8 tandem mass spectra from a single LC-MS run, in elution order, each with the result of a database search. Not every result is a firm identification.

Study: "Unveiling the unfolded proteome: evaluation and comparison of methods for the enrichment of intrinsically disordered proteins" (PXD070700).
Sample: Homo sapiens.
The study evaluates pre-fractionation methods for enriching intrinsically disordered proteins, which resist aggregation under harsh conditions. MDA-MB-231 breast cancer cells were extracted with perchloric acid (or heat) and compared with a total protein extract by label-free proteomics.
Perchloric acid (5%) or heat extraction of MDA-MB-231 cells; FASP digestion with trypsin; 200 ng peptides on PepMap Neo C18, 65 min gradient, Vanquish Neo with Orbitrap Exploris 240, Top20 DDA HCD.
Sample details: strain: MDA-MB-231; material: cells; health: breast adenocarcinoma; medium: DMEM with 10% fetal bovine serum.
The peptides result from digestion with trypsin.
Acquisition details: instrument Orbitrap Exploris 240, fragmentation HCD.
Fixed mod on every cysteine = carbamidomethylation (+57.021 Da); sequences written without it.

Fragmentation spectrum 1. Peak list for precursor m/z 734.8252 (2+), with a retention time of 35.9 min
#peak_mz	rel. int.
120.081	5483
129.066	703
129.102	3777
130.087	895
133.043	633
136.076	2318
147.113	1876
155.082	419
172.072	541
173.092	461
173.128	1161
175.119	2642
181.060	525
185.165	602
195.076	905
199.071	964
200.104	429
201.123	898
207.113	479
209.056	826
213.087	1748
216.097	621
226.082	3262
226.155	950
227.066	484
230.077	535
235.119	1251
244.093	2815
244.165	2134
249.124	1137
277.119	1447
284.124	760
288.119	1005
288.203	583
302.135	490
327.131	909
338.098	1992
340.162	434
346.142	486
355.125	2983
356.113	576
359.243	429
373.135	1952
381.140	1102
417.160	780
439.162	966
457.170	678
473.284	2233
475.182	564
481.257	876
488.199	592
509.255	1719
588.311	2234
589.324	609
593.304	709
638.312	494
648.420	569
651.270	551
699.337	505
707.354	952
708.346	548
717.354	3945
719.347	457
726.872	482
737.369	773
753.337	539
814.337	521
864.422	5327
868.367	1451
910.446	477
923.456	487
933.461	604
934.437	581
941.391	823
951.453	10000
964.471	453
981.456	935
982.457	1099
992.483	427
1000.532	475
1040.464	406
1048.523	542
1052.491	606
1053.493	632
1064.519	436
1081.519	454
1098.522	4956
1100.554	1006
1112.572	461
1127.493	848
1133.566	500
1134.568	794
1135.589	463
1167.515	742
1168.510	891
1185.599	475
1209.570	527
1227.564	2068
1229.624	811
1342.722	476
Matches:
1. (ac)-STADALDDENTFK - very likely, 90%
Mods: acetylation on the N-terminus
Bonds covered: 7 of 12
From protein: Double-strand break repair protein MRE11 (MRE11, P49959)
Protein positions: 2-14
Fragment annotation:
m/z 120.081: imm F
m/z 129.102: y1-H2O
m/z 147.113: y1
m/z 213.087: b2-H2O
m/z 868.367: y7
m/z 982.457: y8 isotope
m/z 981.456: y8
m/z 130.087: y1-NH3
m/z 1168.510: y10 isotope
m/z 417.160: b4
m/z 284.124: b3-H2O
m/z 1167.515: y10
m/z 1053.493: y9 isotope
m/z 1052.491: y9
m/z 488.199: b5
m/z 753.337: y6
m/z 638.312: y5
m/z 302.135: b3

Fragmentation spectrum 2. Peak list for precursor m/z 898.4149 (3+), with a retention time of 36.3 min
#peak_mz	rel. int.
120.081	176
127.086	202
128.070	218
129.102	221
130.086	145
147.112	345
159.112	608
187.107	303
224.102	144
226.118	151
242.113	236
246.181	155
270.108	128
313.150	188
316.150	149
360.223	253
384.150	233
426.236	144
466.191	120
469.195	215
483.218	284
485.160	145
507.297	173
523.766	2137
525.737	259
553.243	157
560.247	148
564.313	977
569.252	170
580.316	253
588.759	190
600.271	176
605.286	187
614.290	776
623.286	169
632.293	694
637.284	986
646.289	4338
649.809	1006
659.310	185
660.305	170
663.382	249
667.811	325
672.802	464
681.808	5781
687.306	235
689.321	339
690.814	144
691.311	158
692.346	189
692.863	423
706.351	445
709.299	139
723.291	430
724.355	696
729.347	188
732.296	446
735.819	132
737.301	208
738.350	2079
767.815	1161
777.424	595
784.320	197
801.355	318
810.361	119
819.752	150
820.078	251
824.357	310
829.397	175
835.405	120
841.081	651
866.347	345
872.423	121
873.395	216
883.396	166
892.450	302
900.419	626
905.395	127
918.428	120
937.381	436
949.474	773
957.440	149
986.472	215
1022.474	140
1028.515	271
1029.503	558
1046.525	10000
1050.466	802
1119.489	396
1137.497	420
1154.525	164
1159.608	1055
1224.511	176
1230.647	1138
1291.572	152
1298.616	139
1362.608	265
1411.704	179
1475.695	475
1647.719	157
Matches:
1. LM(ox)YEHNLQRTACNMTYGSFGGVK - toss-up, 45%
2. LMYEHNLQRTACNM(ox)TYGSFGGVK - toss-up, 45%
Same sequence; the site is what is uncertain.
From protein: Protein PTHB1 (BBS9, Q3SYG4)
Protein positions: 125-147
Fragment annotation (top candidate):
m/z 1050.466: b17²⁺
m/z 147.112: y1
m/z 824.357: b13²⁺
m/z 360.223: y4
m/z 687.306: y13-H2O²⁺
m/z 129.102: y1-H2O
m/z 1224.511: b21²⁺
m/z 120.081: imm F
m/z 507.297: y5
m/z 1647.719: b13
m/z 553.243: b4
m/z 246.181: y2
m/z 130.086: y1-NH3

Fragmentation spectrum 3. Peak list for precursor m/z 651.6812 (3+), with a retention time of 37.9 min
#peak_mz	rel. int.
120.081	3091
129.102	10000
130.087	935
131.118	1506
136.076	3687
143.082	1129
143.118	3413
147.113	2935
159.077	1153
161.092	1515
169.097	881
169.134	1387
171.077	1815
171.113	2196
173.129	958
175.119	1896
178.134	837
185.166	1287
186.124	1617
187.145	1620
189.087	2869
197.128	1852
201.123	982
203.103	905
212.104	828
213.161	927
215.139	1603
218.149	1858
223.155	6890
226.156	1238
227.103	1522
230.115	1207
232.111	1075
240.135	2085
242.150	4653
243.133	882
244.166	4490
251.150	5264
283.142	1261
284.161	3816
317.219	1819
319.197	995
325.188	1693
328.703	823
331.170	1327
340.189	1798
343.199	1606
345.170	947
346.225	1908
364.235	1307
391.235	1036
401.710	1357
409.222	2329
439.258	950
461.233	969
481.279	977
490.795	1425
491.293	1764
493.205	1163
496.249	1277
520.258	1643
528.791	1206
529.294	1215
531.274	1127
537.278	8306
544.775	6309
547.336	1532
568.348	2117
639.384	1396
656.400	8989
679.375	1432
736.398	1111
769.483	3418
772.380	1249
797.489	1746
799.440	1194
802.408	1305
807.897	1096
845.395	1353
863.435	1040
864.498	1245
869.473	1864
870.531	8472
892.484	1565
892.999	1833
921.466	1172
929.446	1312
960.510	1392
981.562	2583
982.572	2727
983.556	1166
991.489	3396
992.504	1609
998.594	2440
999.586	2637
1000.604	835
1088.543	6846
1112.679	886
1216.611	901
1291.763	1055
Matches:
1. HIITVDGKPPTWSEFPK as its M+1 isotope - very likely, 90%
Mods: none
Bonds covered: 9 of 16
Fragment annotation:
m/z 129.102: y1-H2O
m/z 223.155: a2
m/z 1088.543: y9
m/z 544.775: y9²⁺
m/z 251.150: b2
m/z 244.166: y2
m/z 991.489: y8
m/z 120.081: imm F
m/z 147.113: y1
m/z 346.225: b3-H2O
m/z 340.189: b6²⁺
m/z 679.375: b6
m/z 364.235: b3
m/z 496.249: y8²⁺
m/z 864.498: b8
m/z 226.156: y2-H2O
m/z 736.398: b7
m/z 391.235: y3
m/z 481.279: b9²⁺
m/z 130.087: y1-NH3
Likely also present: STLQTLPEIVAK [z=2] - b2 189.087, y2 218.149, y3 317.219, b5 531.274, y6 656.400, y7 769.483, y8 870.531, y9 998.594

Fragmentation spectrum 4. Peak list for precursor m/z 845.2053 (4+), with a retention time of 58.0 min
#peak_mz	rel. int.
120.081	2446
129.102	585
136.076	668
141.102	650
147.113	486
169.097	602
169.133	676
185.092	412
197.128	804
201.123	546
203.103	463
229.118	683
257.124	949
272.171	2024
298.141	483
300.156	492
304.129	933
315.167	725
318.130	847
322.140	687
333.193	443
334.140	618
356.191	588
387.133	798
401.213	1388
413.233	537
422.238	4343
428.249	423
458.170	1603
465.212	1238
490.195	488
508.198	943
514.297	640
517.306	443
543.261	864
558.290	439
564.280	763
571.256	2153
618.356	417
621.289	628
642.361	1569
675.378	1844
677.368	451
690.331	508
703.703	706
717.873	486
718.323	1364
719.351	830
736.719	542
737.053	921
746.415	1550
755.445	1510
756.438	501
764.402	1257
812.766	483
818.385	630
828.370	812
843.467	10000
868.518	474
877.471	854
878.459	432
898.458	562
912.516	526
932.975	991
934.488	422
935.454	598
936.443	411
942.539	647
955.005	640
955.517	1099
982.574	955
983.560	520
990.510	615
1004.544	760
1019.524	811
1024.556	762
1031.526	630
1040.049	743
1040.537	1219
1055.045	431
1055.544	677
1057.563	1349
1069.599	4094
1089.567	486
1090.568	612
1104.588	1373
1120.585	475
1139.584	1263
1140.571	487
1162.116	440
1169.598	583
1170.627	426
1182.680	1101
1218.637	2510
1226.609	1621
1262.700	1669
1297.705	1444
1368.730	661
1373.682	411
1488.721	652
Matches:
1. VPLFIRPEDDDEKQLLVEAIDVPAGTATLGR - very likely, 90%
Mods: none
Bonds covered: 13 of 30
From protein: Integrin beta-4 (ITGB4, P16144)
Protein positions: 946-976
Fragment annotation:
m/z 843.467: y9
m/z 422.238: y9²⁺
m/z 1218.637: b21²⁺
m/z 120.081: imm F
m/z 675.378: y7
m/z 746.415: y8
m/z 1104.588: b19²⁺
m/z 1057.563: y11
m/z 1040.537: y11-NH3
m/z 737.053: b19³⁺ isotope
m/z 197.128: b2
m/z 1004.544: b17²⁺
m/z 169.133: a2
m/z 942.539: y10
m/z 955.005: b16²⁺
m/z 898.458: b15²⁺
m/z 736.719: b19³⁺
m/z 413.233: y9-H2O²⁺
m/z 912.516: y18²⁺
m/z 300.156: int VEA
m/z 812.766: b21³⁺
m/z 517.306: y5
m/z 618.356: y6
Likely also present: TTDFSDFLSIVGCTK [z=2] - y1 147.113, b2 203.103, b3 318.130, y4 465.212, y5 564.280, y6 677.368, y7 764.402, y9 1024.556, y10 1139.584, y11 1226.609, y12 1373.682

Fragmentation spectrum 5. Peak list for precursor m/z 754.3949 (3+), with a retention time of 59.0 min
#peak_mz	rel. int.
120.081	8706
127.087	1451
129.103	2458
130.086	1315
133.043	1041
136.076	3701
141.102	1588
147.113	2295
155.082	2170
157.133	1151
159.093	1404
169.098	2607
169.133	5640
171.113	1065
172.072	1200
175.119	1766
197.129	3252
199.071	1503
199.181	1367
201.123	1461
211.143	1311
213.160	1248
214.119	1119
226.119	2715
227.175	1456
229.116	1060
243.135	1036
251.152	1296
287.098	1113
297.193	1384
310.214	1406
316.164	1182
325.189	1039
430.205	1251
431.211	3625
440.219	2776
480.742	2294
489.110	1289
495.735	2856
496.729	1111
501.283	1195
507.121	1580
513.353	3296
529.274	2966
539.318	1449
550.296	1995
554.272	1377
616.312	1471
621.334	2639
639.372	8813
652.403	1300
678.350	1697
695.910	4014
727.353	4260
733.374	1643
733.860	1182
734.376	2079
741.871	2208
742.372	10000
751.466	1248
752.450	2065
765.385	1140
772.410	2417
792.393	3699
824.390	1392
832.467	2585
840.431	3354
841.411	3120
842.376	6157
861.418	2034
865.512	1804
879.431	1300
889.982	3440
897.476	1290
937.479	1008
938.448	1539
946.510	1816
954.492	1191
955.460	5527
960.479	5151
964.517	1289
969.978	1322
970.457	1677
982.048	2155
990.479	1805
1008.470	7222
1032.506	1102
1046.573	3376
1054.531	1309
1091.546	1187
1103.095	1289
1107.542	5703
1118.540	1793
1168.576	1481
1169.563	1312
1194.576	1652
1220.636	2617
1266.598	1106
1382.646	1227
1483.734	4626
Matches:
1. SPQLILVNMASFPECTAAAIK - very likely, 90%
Mods: only the fixed ones
Bonds covered: 9 of 20
From protein: Ribosome-recycling factor, mitochondrial (MRRF, Q96E11)
Protein positions: 140-160
Fragment annotation:
m/z 120.081: imm F
m/z 1107.542: y10
m/z 960.479: y9
m/z 129.103: y1-H2O
m/z 147.113: y1
m/z 480.742: y9²⁺
m/z 734.376: y7
m/z 865.512: b8
m/z 1194.576: y11
m/z 539.318: b5
m/z 554.272: y10²⁺
m/z 130.086: y1-NH3
m/z 652.403: b6
m/z 751.466: b7
m/z 133.043: imm C(cam)

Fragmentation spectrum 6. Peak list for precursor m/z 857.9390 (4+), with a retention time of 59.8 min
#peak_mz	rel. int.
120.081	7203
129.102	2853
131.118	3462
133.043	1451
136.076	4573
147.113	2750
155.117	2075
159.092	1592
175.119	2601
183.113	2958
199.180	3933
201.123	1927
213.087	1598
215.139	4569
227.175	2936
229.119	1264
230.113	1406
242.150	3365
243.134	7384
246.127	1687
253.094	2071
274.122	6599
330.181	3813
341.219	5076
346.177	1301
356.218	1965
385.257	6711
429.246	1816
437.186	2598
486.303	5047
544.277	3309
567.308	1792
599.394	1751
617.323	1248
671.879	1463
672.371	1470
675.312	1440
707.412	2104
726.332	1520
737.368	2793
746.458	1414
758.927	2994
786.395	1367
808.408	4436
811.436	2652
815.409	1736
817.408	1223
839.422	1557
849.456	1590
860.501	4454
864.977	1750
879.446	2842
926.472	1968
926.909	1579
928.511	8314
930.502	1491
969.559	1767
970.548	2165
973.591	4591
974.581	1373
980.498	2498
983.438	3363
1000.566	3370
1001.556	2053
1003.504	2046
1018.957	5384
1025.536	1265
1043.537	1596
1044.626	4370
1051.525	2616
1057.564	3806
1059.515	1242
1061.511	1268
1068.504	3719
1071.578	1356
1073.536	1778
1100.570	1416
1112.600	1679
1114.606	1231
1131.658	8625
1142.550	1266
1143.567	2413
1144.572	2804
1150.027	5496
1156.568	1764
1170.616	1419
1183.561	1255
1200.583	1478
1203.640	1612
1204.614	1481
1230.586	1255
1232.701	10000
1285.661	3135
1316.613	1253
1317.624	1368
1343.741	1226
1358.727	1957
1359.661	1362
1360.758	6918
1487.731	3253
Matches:
1. HDPLPDPLKVPPPLPDPSSICMVDPEMLPPK - very likely, 90%
Mods: only the fixed ones
Bonds covered: 12 of 30
From protein: Microtubule-associated protein 1S (MAP1S, Q66K74)
Protein positions: 821-851
Fragment annotation:
m/z 341.219: y3
m/z 758.927: b14²⁺
m/z 129.102: y1-H2O
m/z 147.113: y1
m/z 811.436: y7
m/z 253.094: b2
m/z 926.472: y8
m/z 1156.568: y10
m/z 864.977: b16²⁺
m/z 1112.600: b10
m/z 133.043: imm C(cam)
m/z 675.312: b6
m/z 1317.624: y11 isotope
m/z 1025.536: y9
m/z 1316.613: y11
Likely also present: ELIQTSALNFLTPLR [z=2] - y1 175.119, b2 243.134, b3 356.218, y3 385.257, y4 486.303, y6 746.458, y7 860.501, y8 973.591, y9 1044.626, y10 1131.658, y11 1232.701, y12 1360.758

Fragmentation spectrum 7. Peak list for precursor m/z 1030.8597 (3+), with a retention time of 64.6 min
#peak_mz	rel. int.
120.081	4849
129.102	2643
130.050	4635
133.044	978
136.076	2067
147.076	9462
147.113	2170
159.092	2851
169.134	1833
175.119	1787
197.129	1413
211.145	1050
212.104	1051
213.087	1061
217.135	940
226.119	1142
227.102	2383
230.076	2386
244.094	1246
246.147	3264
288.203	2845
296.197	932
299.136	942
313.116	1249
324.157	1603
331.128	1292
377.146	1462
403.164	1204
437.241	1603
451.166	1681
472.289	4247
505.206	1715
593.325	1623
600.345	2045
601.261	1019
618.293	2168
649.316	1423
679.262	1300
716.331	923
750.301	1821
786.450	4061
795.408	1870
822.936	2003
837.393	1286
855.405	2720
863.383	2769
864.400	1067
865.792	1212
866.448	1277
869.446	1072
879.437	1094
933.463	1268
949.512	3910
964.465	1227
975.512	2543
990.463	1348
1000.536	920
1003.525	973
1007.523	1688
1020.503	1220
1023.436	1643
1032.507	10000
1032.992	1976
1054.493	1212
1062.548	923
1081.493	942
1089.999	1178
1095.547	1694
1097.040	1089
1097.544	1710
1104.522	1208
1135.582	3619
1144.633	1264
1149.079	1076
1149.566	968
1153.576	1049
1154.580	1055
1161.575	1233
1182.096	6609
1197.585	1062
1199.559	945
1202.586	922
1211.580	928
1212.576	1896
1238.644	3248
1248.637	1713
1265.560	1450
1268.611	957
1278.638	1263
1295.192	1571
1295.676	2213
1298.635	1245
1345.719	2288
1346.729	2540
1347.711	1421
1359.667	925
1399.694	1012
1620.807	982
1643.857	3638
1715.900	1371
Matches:
1. NDTFYLTPEPVVAPNSPIWYSVQPISR - very likely, 90%
Mods: none
Bonds covered: 12 of 26
From protein: Transcriptional regulator QRICH1 (QRICH1, Q2TAL8)
Protein positions: 721-747
Fragment annotation:
m/z 120.081: imm F
m/z 472.289: y4
m/z 786.450: y7
m/z 949.512: y8
m/z 1643.857: y14
m/z 1135.582: y9
m/z 159.092: imm W
m/z 855.405: b7
m/z 1346.729: y11 isotope
m/z 230.076: b2
m/z 1345.719: y11
m/z 136.076: imm Y
m/z 600.345: y5
m/z 175.119: y1
m/z 324.157: int PEP
m/z 331.128: b3
m/z 837.393: b7-H2O
m/z 313.116: b3-H2O
m/z 299.136: int PNS
m/z 1081.493: b9
m/z 296.197: int PVV
m/z 1359.667: b12-NH3

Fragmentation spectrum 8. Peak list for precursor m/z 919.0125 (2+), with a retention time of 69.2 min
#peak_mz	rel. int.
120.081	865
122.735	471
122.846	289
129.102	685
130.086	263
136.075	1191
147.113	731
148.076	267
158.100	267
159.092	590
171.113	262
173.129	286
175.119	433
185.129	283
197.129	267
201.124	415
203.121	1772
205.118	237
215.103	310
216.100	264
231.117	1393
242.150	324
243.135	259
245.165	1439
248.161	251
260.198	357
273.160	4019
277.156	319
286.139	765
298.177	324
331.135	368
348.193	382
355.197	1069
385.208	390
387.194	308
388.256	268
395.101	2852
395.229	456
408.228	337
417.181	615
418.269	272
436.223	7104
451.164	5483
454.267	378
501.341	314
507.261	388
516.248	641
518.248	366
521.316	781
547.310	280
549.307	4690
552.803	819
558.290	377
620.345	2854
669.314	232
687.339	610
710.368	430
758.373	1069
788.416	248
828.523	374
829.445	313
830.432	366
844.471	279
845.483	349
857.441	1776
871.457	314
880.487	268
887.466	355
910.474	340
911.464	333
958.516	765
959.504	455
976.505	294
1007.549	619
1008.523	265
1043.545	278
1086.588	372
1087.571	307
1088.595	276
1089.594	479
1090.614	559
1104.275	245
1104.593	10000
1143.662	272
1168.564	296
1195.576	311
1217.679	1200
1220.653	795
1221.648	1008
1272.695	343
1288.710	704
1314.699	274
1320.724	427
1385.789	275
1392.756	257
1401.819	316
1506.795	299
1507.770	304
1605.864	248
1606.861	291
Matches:
1. LPPQAFNHIAKLCSLK - very likely, 90%
Mods: only the fixed ones
Bonds covered: 5 of 15
From protein: F-box/LRR-repeat protein 4 (FBXL4, Q9UKA2)
Protein positions: 414-429
Fragment annotation:
m/z 620.345: y5
m/z 1217.679: b11
m/z 120.081: imm F
m/z 147.113: y1
m/z 129.102: y1-H2O
m/z 1089.594: b10
m/z 507.261: y4
m/z 260.198: y2
m/z 130.086: y1-NH3